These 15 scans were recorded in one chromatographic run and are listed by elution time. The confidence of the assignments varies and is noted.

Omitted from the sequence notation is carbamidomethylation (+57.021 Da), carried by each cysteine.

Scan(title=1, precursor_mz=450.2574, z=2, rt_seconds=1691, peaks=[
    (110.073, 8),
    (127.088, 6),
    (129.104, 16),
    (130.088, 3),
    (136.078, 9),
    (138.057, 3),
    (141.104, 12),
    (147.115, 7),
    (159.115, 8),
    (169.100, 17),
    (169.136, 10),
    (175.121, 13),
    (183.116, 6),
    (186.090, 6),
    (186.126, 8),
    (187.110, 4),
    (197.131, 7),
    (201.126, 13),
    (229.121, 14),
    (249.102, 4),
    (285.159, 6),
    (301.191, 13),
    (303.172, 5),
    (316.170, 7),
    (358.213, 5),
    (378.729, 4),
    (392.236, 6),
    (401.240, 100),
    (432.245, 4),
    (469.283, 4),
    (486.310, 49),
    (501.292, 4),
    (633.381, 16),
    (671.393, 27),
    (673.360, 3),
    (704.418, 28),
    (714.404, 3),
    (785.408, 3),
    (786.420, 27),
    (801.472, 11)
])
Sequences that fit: {"IDGQPITR": 0.95}
Chemical formula: C38H66N12O13 | Share of listed intensity explained: 29% | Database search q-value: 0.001 | Order not shown by the fragments: G3-Q4, P5-T7
Annotated peaks:
175.121  y1
201.126  a2
229.121  b2
469.283  y4-NH3
486.310  y4
671.393  y6
786.420  y7

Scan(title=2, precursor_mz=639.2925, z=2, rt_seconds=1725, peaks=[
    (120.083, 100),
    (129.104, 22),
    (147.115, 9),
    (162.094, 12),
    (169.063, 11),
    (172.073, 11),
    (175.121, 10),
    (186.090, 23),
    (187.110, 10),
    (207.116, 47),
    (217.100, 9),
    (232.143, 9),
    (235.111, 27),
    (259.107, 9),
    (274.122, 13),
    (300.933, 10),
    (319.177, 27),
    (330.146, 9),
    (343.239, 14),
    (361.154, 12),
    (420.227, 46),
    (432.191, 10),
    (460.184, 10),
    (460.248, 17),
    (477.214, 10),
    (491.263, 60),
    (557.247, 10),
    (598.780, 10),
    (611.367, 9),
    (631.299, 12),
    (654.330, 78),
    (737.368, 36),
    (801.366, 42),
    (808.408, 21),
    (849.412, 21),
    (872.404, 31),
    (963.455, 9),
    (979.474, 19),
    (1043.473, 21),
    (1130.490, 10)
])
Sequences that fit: {"FSGNAM[+15.9949]YATSGR": 0.99}
Chemical formula: C53H80N16O19S | Share of listed intensity explained: 77% | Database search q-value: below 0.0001 | Order not shown by the fragments: F1-S2, G3-N4
Annotated peaks:
120.083  Imm-F
172.073  int GN
175.121  y1
186.090  int NA
207.116  a2
217.100  b2-H2O
232.143  y2
235.111  b2
259.107  int SGN
274.122  b3-H2O
319.177  y3
330.146  int SGNA
420.227  y4
460.184  b5-NH3
477.214  b5
491.263  y5
557.247  y11-NH3(2+)
654.330  y6
737.368  y7-CH4SO
801.366  y7
808.408  y8-CH4SO
872.404  y8
979.474  y10-CH4SO
1043.473  y10

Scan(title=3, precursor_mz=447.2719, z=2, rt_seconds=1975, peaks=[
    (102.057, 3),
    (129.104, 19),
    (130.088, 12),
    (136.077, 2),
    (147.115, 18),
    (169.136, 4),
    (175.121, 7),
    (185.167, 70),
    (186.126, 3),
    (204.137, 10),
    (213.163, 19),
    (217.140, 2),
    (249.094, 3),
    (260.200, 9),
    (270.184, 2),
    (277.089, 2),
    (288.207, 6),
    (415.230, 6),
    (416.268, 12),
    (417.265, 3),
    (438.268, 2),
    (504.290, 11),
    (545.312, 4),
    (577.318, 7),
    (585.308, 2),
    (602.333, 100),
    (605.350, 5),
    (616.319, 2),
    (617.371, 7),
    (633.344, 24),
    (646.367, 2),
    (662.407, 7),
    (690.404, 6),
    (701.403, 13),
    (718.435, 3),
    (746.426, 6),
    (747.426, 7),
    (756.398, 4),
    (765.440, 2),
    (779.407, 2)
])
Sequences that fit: {"RSIYGLGK": 0.80, "RSIYGIGK": 0.10}
Annotated peaks for the first candidate:
129.104  y1-H2O
130.088  y1-NH3
136.077  Imm-Y
147.115  y1
186.126  y2-H2O
204.137  y2
438.268  p-H2O(2+)
577.318  b5
662.407  a6
690.404  b6
747.426  b7

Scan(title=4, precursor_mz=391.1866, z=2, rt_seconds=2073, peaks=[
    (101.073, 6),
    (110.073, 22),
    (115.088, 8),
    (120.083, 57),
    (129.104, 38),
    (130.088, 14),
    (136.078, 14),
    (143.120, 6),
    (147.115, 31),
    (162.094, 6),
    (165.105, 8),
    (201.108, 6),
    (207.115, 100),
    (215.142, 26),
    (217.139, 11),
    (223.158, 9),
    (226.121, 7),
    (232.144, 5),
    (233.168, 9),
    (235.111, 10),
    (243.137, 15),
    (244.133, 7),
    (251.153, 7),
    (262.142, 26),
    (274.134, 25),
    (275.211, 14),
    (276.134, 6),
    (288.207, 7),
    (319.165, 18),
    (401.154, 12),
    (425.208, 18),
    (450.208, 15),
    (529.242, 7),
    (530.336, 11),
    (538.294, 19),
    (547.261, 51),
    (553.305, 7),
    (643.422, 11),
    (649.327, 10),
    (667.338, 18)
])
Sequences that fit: {"SFPMGDK": 0.99}
Chemical formula: C34H52N8O11S | Share of listed intensity explained: 58% | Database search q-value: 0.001 | Order not shown by the fragments: S1-F2
Annotated peaks:
120.083  Imm-F
129.104  y1-H2O
130.088  y1-NH3
147.115  y1
207.115  a2
235.111  b2
244.133  y2-H2O
262.142  y2
274.134  y5(2+)
319.165  y3
401.154  int PMGD
450.208  y4
547.261  y5

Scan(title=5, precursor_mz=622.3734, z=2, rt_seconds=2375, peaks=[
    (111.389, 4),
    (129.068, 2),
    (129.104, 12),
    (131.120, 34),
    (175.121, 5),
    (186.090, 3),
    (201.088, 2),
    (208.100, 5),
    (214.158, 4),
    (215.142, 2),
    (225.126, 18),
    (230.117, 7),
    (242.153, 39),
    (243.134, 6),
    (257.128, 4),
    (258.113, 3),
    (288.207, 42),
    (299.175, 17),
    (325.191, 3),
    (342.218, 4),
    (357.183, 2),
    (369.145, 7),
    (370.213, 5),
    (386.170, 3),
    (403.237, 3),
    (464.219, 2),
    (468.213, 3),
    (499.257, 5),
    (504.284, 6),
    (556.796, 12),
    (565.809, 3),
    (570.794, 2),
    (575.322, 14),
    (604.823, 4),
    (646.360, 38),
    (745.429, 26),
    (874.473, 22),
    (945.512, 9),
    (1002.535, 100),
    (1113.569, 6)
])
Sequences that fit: {"LKELIDGGTIGK": 0.50, "IPGGFIKREAR": 0.05, "something else": 0.45}
Annotated peaks for the first candidate:
1002.535  y10

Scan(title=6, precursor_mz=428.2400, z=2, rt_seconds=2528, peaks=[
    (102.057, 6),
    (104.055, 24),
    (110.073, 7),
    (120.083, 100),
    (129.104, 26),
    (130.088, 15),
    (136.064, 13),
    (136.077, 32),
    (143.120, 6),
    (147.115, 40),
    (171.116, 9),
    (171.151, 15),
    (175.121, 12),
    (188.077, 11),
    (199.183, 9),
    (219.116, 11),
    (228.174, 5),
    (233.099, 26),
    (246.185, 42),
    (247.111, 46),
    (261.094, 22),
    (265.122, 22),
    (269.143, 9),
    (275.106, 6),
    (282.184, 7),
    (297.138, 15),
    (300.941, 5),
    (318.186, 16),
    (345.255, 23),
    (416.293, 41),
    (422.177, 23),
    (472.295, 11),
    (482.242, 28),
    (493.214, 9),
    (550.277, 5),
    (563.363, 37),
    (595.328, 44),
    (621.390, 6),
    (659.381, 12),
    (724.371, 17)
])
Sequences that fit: {"EYFAVVK": 0.99}
Chemical formula: C42H62N8O11 | Share of listed intensity explained: 59% | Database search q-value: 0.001 | Order not shown by the fragments: E1-Y2
Annotated peaks:
102.057  a1
120.083  Imm-F
129.104  y1-H2O
130.088  y1-NH3
136.077  Imm-Y
143.120  int AV-CO
147.115  y1
171.116  int AV
219.116  int FA
228.174  y2-H2O
246.185  y2
265.122  a2
275.106  b2-H2O
282.184  y5(2+)
318.186  int FAV
345.255  y3
416.293  y4
422.177  b3-H2O
493.214  b4-H2O
563.363  y5

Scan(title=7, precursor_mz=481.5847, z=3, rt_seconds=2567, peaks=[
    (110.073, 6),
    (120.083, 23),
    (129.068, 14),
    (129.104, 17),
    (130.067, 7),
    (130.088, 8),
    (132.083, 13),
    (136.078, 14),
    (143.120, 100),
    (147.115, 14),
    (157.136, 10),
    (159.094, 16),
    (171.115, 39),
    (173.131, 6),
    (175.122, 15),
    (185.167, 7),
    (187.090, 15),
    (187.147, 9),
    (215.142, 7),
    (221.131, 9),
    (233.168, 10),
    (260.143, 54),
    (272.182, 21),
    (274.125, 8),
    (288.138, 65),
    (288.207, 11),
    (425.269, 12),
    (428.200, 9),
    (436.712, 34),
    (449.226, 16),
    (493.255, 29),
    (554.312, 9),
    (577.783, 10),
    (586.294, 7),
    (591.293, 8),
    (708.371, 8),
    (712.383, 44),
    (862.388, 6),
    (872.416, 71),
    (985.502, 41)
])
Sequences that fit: {"AVTWICGTEHIR": 0.99}
Chemical formula: C63H99N19O18S | Share of listed intensity explained: 71% | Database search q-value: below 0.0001 | Order not shown by the fragments: A1-V2, G7-T8
Annotated peaks:
110.073  Imm-H
143.120  a2
159.094  Imm-W
171.115  b2
175.122  y1
260.143  int TW-CO
274.125  int IC
288.138  int TW
288.207  y2
425.269  y3
428.200  y7-NH3(2+)
436.712  y7(2+)
493.255  y8(2+)
554.312  y4
577.783  y9-NH3(2+)
586.294  y9(2+)
712.383  y6
872.416  y7
985.502  y8

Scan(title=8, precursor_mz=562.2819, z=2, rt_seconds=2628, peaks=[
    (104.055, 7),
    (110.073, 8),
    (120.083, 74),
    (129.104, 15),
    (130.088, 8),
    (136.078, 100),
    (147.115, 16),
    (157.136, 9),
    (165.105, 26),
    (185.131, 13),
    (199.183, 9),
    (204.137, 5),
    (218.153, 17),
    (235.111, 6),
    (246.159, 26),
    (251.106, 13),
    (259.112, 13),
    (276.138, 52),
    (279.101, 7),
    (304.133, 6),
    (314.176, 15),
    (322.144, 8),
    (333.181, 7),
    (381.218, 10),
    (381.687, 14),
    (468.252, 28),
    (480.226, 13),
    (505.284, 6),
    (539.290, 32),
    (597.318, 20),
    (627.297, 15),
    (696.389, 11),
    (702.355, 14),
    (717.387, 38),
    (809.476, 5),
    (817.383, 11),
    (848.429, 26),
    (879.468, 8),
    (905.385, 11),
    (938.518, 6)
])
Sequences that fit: {"FQMPSSIEGK": 0.99}
Chemical formula: C49H78N12O16S | Share of listed intensity explained: 36% | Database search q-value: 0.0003 | Order not shown by the fragments: F1-Q2, P4-I7
Annotated peaks:
104.055  Imm-M
120.083  Imm-F
129.104  y1-H2O
130.088  y1-NH3
147.115  y1
204.137  y2
259.112  b2-NH3
276.138  b2
333.181  y3
717.387  y7
848.429  y8

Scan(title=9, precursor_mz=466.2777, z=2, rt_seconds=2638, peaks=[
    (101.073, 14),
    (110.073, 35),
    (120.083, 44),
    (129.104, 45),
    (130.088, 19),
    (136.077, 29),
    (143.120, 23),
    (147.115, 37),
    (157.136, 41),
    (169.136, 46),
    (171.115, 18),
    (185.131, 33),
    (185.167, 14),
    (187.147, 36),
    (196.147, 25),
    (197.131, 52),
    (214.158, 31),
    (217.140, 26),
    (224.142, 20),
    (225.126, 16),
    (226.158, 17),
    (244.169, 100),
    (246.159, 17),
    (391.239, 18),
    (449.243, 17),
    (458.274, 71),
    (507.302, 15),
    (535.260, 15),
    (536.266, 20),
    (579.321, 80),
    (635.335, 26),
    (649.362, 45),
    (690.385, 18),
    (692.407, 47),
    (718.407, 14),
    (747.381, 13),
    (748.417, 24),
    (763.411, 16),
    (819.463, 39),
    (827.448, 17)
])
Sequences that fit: {"LAIVGEMAK": 0.90}
Chemical formula: C41H74N10O12S | Share of listed intensity explained: 12% | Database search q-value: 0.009 | Order not shown by the fragments: L1-A2, I3-V4, G5-A8
Annotated peaks:
130.088  y1-NH3
147.115  y1
157.136  a2
185.131  b2
535.260  y5

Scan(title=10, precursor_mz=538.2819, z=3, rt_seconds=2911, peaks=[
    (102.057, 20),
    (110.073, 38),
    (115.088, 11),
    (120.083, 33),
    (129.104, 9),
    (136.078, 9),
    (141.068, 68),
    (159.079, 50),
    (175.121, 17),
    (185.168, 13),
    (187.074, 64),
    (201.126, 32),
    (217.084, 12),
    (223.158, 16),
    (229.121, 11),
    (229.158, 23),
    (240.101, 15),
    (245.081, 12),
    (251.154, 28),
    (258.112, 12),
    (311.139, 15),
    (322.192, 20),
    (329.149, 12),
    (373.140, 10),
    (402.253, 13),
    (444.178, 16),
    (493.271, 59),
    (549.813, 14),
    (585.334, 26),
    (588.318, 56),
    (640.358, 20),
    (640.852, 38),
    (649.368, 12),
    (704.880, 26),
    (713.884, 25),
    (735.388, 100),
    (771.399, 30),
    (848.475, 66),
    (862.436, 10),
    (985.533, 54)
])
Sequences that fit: {"ADEQAIHIFGENLR": 0.99}
Chemical formula: C70H109N21O23 | Share of listed intensity explained: 83% | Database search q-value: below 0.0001 | Order not shown by the fragments: G10-E11, N12-L13
Annotated peaks:
102.057  Imm-E
110.073  Imm-H
120.083  Imm-F
159.079  a2
175.121  y1
187.074  b2
217.084  int DE-CO
223.158  int IH-CO
240.101  int EQ-H2O
245.081  int DE
251.154  int IH
258.112  int EQ
311.139  int EQA-H2O
322.192  int AIH
329.149  int EQA
373.140  int DEQ
402.253  y3
444.178  b4
493.271  y8(2+)
549.813  y9(2+)
585.334  y10(2+)
588.318  y5
640.358  y11-H2O(2+)
640.852  y11-NH3(2+)
649.368  y11(2+)
704.880  y12-H2O(2+)
713.884  y12(2+)
735.388  y6
771.399  y13(2+)
848.475  y7
985.533  y8

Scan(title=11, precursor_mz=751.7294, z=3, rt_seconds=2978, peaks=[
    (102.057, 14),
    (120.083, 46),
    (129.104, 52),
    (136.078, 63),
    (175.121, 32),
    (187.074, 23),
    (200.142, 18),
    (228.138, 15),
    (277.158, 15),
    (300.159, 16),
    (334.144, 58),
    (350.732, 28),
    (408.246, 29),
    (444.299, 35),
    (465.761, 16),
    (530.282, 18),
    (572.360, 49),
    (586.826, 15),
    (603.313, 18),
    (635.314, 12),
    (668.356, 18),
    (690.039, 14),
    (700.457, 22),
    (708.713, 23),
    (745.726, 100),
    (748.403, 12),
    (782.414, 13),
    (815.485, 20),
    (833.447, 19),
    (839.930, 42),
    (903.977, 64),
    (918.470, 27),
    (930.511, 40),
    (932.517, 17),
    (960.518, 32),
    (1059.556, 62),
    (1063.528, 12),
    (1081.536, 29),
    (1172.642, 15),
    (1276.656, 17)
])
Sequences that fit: {"EGFIKDVEYIEDDKQGVIR": 0.99}
Chemical formula: C100H157N25O34 | Share of listed intensity explained: 82% | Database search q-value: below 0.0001 | Order not shown by the fragments: V7-E8, G16-I18
Annotated peaks:
102.057  a1
120.083  Imm-F
136.078  Imm-Y
175.121  y1
187.074  b2
277.158  int YI
334.144  b3
350.732  y6(2+)
408.246  y7(2+)
444.299  y4
465.761  y8(2+)
530.282  y9(2+)
572.360  y5
586.826  y10(2+)
668.356  y11(2+)
700.457  y6
708.713  y18(3+)
745.726  p-H2O(3+)
782.414  y13(2+)
815.485  y7
839.930  y14(2+)
903.977  y15(2+)
918.470  b8
930.511  y8
960.518  y16(2+)
1059.556  y9
1063.528  b9-H2O
1081.536  b9
1172.642  y10

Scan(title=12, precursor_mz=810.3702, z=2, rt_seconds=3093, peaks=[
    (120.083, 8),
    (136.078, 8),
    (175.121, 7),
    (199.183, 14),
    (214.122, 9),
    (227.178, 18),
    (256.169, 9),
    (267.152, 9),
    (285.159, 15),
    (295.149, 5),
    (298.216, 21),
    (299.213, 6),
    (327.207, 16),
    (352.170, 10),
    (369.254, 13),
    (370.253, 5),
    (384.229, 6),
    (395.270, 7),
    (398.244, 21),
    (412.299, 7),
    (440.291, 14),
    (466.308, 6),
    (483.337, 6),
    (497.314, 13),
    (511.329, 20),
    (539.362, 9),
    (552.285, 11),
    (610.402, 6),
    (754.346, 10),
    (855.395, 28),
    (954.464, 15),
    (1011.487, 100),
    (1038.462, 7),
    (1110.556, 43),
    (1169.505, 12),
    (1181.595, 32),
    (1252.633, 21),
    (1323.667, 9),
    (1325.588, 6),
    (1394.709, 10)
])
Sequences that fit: {"FFGVMDEEAGQAYR": 0.90}
Chemical formula: C72H102N18O23S | Share of listed intensity explained: 12% | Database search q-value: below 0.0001 | Order not shown by the fragments: D6-Y13
Annotated peaks:
120.083  Imm-F
136.078  Imm-Y
175.121  y1
267.152  a2
295.149  b2
352.170  b3
1038.462  y9
1169.505  y10
1325.588  y12
Further peaks fit a co-eluting peptide: LLAAAAVGVTSDTFER [z=2] - b2 227.178, b3 298.216, b4 369.254, b5 440.291, b6 511.329, y4 552.285, b7 610.402, y6 754.346, y7 855.395, y8 954.464, y9 1011.487, y10 1110.556, y11 1181.595, y12 1252.633, y13 1323.667, y14 1394.709

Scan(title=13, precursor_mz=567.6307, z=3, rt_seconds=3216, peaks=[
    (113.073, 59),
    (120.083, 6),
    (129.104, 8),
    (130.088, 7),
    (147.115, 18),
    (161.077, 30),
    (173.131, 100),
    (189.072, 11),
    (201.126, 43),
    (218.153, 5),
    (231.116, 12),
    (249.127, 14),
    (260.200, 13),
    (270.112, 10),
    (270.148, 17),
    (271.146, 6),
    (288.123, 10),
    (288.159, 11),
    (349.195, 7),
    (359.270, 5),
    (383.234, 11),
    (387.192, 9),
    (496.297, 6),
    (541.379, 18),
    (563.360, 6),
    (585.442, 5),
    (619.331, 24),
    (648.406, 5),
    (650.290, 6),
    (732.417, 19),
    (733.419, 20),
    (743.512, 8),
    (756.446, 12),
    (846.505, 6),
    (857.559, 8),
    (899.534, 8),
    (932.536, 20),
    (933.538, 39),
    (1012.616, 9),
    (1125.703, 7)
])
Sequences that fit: {"RIPEIEAEIADMADK": 0.90}
Chemical formula: C72H121N19O26S | Share of listed intensity explained: 11% | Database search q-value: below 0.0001 | Order not shown by the fragments: R1-E4, I5-I9, A10-D11, M12-D14
Annotated peaks:
129.104  y1-H2O
130.088  y1-NH3
147.115  y1
496.297  b4
619.331  b11(2+)
650.290  y6

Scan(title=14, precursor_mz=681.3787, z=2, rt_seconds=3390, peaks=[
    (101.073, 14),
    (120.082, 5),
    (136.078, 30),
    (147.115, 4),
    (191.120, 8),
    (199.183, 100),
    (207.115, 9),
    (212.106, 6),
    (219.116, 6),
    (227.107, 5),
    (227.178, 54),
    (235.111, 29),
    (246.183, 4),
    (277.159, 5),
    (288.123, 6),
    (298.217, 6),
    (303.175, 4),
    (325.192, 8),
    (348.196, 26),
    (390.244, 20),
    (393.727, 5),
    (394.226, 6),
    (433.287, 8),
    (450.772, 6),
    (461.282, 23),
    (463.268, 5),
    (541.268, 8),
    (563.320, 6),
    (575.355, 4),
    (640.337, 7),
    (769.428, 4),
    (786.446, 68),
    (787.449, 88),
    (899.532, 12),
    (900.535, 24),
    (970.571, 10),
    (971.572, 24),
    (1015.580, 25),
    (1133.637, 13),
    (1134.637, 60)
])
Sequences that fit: {"AFQPLQNFLQR": 0.90}
Chemical formula: C63H96N18O16 | Share of listed intensity explained: 7% | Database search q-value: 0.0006 | Order not shown by the fragments: A1-F2, P4-N7, F8-L9, Q10-R11
Annotated peaks:
120.082  Imm-F
191.120  a2
219.116  b2
303.175  y2
563.320  y4
1015.580  y8

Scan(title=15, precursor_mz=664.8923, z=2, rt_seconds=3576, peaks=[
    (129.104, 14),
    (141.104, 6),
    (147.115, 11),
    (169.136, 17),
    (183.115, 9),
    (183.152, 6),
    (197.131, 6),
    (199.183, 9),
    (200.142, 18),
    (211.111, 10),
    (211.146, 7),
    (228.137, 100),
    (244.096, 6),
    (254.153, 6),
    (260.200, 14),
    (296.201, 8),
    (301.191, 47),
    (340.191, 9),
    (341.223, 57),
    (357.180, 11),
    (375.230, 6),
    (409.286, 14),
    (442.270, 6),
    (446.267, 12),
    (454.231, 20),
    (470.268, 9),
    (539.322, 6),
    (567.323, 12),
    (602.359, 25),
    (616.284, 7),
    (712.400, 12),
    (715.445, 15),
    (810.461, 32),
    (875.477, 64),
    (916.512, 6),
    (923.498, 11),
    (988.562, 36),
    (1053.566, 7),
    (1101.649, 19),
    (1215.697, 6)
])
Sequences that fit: {"INLICLGVADLK": 0.99}
Chemical formula: C59H105N15O17S | Share of listed intensity explained: 59% | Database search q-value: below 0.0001 | Order not shown by the fragments: G7-V8
Annotated peaks:
129.104  y1-H2O
147.115  y1
200.142  a2
211.111  b2-NH3
228.137  b2
260.200  y2
341.223  b3
375.230  y3
446.267  y4
602.359  y6
715.445  y7
875.477  y8
988.562  y9
1101.649  y10
1215.697  y11

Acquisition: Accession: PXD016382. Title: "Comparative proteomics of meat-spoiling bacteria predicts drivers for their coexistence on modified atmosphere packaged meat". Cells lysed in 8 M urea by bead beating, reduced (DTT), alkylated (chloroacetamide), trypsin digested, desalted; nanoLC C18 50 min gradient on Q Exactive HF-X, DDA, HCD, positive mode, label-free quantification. Sample details: material: bacterial cells; medium: meat simulation medium; time: exponential growth phase. enzyme=trypsin. Fragmentation: HCD; instrument: Q Exactive HF-X.